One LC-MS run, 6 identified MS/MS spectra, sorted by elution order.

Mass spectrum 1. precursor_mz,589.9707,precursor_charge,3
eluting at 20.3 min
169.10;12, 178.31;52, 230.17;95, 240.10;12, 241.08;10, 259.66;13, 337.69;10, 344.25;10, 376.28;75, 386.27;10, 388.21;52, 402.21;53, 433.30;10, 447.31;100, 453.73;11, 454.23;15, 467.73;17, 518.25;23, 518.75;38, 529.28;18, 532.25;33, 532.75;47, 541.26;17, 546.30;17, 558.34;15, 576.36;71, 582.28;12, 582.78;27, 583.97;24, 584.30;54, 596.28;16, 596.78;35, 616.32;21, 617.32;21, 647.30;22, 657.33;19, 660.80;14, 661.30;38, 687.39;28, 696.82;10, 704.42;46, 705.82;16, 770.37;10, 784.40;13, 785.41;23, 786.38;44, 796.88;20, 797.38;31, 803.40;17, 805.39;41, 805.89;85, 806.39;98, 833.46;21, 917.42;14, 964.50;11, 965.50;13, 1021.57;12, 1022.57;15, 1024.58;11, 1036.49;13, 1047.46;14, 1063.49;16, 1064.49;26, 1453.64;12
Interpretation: [TMT6plex]-RC[Carbamidomethyl]QEMEQEAK[TMT6plex] with an M+1 precursor, probability 99%
Marked peaks: 376.28 y1 +K[TMT6plex] | 447.31 y2 +A | 576.36 y3 +E | 704.42 y4 +Q | 833.46 y5 +E | 964.50 y6 +M | 386.27 b1 +[TMT6plex]-R | 546.30 b2 +C[Carbamidomethyl] | 337.69 b3++ +Q | 803.40 b4 +E | 402.21 b4++ | 467.73 b5++ +M | 1063.49 b6 +E | 532.25 b6++ | 596.28 b7++ +Q | 660.80 b8++ +E | 558.34 y3-H2O | 687.39 y4-NH3 | 529.28 b2-NH3 | 657.33 b3-NH3 | 786.38 b4-NH3 | 917.42 b5-NH3 | 230.17 cleaved tag | 532.75 b6++ iso1 | 596.78 b7++ iso1 | 661.30 b8++ iso1 | 965.50 y6 iso1 | 1064.49 b6 iso1

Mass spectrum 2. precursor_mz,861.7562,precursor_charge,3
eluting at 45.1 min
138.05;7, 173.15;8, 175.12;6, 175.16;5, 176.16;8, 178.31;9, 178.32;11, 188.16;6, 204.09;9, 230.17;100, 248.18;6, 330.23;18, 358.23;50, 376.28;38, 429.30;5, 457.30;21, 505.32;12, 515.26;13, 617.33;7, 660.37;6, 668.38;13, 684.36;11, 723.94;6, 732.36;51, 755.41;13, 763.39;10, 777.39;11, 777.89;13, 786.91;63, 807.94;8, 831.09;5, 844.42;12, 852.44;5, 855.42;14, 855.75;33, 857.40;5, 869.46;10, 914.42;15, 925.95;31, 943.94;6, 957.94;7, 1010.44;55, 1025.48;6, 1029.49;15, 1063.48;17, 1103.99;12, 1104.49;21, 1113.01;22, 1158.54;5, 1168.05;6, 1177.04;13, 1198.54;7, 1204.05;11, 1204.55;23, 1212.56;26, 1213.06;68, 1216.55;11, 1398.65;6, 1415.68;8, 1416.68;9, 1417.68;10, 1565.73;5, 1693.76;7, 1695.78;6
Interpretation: [TMT6plex]-QVC[Carbamidomethyl]DYDK[TMT6plex]GEC[Carbamidomethyl]NSYEK[TMT6plex] with an M+1 precursor, probability 99%
Marked peaks: 376.28 y1 +K[TMT6plex] | 505.32 y2 +E | 668.38 y3 +Y | 755.41 y4 +S | 869.46 y5 +N | 1029.49 y6 +C[Carbamidomethyl] | 1158.54 y7 +E | 786.91 y9++ +K[TMT6plex]G | 844.42 y10++ +D | 925.95 y11++ +Y | 1063.48 y13++ +C[Carbamidomethyl]D | 1113.01 y14++ +V | 358.23 b1 +[TMT6plex]-Q | 457.30 b2 +V | 617.33 b3 +C[Carbamidomethyl] | 732.36 b4 +D | 1010.44 b6 +YD | 684.36 b7++ +K[TMT6plex] | 777.39 b9++ +GE | 857.40 b10++ +C[Carbamidomethyl] | 914.42 b11++ +N | 957.94 b12++ +S | 1103.99 b14++ +YE | 1104.49 y14-NH3++ | 1695.78 b10-H2O | 330.23 a1 | 429.30 a2 | 855.42 parent-H2O+++ | 855.75 parent-NH3+++ | 230.17 cleaved tag | 777.89 b9++ iso1

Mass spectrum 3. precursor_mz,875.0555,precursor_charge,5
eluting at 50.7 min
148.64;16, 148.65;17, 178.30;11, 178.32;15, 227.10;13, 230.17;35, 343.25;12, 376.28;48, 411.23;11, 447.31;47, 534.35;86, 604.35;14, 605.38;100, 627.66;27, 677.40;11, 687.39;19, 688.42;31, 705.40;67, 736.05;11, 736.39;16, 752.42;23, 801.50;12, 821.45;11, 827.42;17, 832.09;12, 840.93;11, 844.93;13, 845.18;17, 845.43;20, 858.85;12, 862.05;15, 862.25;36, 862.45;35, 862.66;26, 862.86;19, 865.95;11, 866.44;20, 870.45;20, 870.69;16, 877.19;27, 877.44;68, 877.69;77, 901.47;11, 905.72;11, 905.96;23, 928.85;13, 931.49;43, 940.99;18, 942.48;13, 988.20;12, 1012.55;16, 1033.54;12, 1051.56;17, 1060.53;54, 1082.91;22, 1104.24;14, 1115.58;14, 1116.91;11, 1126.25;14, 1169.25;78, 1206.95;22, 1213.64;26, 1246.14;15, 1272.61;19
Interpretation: [TMT6plex]-LSSSTPEEPDHNK[TMT6plex]PVEGTETATRPATNAELM[Oxidation]ASAK[TMT6plex] with an M+1 precursor, probability 85%; else [TMT6plex]-LSSSTPEEPDHNK[TMT6plex]PVEGTETATRPATN[Deamidated]AELM[Oxidation]ASAK[TMT6plex], probability 5%
The extra dalton could be deamidation or an isotope peak.
Marked peaks for the leading candidate: 376.28 y1 +K[TMT6plex] | 447.31 y2 +A | 534.35 y3 +S | 605.38 y4 +A | 752.42 y5 +M[Oxidation] | 1033.54 y25+++ | 1104.24 y27+++ +PD | 343.25 b1 +[TMT6plex]-L | 604.35 b4 +SSS | 705.40 b5 +T | 931.49 b7 +PE | 1060.53 b8 +E | 1272.61 b10 +PD | 940.99 b13++ +HNK[TMT6plex] | 627.66 b13+++ | 736.05 b16+++ +PVE | 1126.25 b28+++ | 1169.25 b29+++ +E | 1206.95 b30+++ +L | 688.42 y5-CH4SO | 801.50 y6-CH4SO | 687.39 b5-H2O | 677.40 a5 | 862.05 parent-CH4SO^5 | 227.10 int(PE) | 821.45 int(PDHNK[TMT6plex]) | 230.17 cleaved tag | 736.39 b16+++ iso1 | 862.25 parent-CH4SO^5 iso1 | 862.45 parent-CH4SO^5 iso2 | 862.66 parent-CH4SO^5 iso3

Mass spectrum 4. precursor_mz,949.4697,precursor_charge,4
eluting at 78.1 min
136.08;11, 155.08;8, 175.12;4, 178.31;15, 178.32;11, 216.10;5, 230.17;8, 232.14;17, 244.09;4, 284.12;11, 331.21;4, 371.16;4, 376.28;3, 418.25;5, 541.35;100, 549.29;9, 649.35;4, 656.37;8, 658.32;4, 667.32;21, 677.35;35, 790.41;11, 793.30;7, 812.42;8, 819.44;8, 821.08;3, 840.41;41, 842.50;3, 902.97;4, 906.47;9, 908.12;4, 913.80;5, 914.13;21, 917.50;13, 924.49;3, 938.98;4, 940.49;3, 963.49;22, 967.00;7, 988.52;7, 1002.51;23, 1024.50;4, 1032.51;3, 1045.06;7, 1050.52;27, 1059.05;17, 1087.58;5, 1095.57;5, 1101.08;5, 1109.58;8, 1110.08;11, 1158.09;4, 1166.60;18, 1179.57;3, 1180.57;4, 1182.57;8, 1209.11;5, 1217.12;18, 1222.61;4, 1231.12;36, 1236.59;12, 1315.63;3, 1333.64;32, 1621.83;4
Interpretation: [TMT6plex]-TSMQYPSTGIAGRPQAGALTNEPGESGSYDPLVGR with an M+1 precursor, probability 95%
Marked peaks: 175.12 y1 +R | 232.14 y2 +G | 331.21 y3 +V | 541.35 y5 +PL | 656.37 y6 +D | 819.44 y7 +Y | 906.47 y8 +S | 963.49 y9 +G | 1050.52 y10 +S | 1179.57 y11 +E | 1236.59 y12 +G | 1333.64 y13 +P | 667.32 y13++ | 418.25 b2 +[TMT6plex]-TS | 549.29 b3 +M | 677.35 b4 +Q | 840.41 b5 +Y | 1024.50 b7 +PS | 1182.57 b9 +TG | 790.41 b13++ | 902.97 b15++ +PQ | 967.00 b17++ +AG | 1002.51 b18++ +A | 1059.05 b19++ +L | 1109.58 b20++ +T | 1166.60 b21++ +N | 1231.12 b22++ +E | 1032.51 y10-H2O | 1315.63 y13-H2O | 658.32 y13-H2O++ | 1158.09 b21-NH3++ | 1222.61 b22-NH3++ | 649.35 a4 | 812.42 a5 | 155.08 int(PG) | 216.10 int(TN) | 244.09 int(NE) | 284.12 int(EPG) | 371.16 int(PGES) | 136.08 imm. Y | 230.17 cleaved tag | 1110.08 b20++ iso1 | 1180.57 y11 iso1

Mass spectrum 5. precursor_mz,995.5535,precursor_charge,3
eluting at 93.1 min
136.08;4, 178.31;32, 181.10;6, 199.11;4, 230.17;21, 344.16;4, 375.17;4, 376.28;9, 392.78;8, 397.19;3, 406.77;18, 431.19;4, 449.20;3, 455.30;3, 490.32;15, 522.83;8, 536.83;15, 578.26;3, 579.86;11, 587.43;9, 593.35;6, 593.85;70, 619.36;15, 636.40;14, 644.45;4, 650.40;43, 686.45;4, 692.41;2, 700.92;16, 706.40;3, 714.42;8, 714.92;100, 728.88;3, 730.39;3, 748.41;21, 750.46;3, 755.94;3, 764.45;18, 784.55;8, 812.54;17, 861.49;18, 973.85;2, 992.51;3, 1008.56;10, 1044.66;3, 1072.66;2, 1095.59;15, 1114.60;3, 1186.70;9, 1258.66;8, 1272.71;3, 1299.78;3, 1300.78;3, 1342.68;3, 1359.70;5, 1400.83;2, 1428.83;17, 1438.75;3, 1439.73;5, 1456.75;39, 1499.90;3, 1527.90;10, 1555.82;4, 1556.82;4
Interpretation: [TMT6plex]-K[TMT6plex]GPAPYNLEVPTYSFLEENK[TMT6plex] with an M+1 precursor, probability 99%
Marked peaks: 376.28 y1 +K[TMT6plex] | 490.32 y2 +N | 619.36 y3 +E | 748.41 y4 +E | 861.49 y5 +L | 1008.56 y6 +F | 1095.59 y7 +S | 1258.66 y8 +Y | 1359.70 y9 +T | 1456.75 y10 +P | 728.88 y10++ | 1555.82 y11 +V | 587.43 b1 +[TMT6plex]-K[TMT6plex] | 644.45 b2 +G | 812.54 b4 +PA | 406.77 b4++ | 455.30 b5++ +P | 1072.66 b6 +Y | 536.83 b6++ | 1186.70 b7 +N | 593.85 b7++ | 1299.78 b8 +L | 650.40 b8++ | 1428.83 b9 +E | 714.92 b9++ | 1527.90 b10 +V | 764.45 b10++ | 730.39 y4-H2O | 1342.68 y9-NH3 | 1438.75 y10-H2O | 1439.73 y10-NH3 | 706.40 b9-NH3++ | 755.94 b10-NH3++ | 784.55 a4 | 1044.66 a6 | 1400.83 a9 | 1499.90 a10 | 181.10 int(PT-H2O) | 199.11 int(PT) | 375.17 int(PYN) | 449.20 int(PTYS) | 136.08 imm. Y | 230.17 cleaved tag | 1300.78 b8 iso1 | 1556.82 y11 iso1

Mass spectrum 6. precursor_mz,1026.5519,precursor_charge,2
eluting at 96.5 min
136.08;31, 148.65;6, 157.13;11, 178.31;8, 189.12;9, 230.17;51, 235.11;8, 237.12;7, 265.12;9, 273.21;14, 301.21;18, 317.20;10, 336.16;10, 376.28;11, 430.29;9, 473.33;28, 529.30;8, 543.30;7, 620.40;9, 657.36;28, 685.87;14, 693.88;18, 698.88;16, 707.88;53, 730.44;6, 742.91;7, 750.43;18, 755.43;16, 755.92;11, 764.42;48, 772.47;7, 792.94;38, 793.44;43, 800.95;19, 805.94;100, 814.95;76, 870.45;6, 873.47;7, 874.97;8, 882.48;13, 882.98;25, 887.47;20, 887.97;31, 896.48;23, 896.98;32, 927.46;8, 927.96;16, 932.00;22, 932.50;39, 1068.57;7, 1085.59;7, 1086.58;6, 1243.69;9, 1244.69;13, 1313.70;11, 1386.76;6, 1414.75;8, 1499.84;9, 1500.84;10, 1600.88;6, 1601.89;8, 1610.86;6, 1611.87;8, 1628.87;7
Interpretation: [TMT6plex]-SIWRPSEVETLTYAIG with an M+1 precursor, probability 90%
Marked peaks: 189.12 y2 +IG | 317.20 b1 +[TMT6plex]-S | 430.29 b2 +I | 772.47 b4 +WR | 1085.59 b7 +PSE | 1313.70 b9 +VE | 657.36 b9++ | 1414.75 b10 +T | 707.88 b10++ | 764.42 b11++ +L | 1628.87 b12 +T | 814.95 b12++ | 896.48 b13++ +Y | 932.00 b14++ +A | 1068.57 b7-NH3 | 698.88 b10-H2O++ | 1610.86 b12-H2O | 1611.87 b12-NH3 | 805.94 b12-H2O++ | 887.47 b13-H2O++ | 1386.76 a10 | 1600.88 a12 | 235.11 int(YA) | 237.12 int(TY-CO) | 265.12 int(TY) | 336.16 int(TYA) | 136.08 imm. Y | 230.17 cleaved tag | 887.97 b13-H2O++ iso1 | 896.98 b13++ iso1 | 932.50 b14++ iso1 | 1601.89 a12 iso1

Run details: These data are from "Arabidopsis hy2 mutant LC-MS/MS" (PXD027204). The material is from Arabidopsis thaliana. Seedlings lysed in urea/SDS buffer, FASP digestion, TMT6 labelling, offline pre-fractionation on Ultimate 3000, nano-LC-MS/MS on Orbitrap Fusion Lumos with EASY-nLC; Proteome Discoverer 2.1 and Scaffold Q+. Digestion was done with trypsin. Data were collected with HCD fragmentation on Orbitrap Fusion Lumos.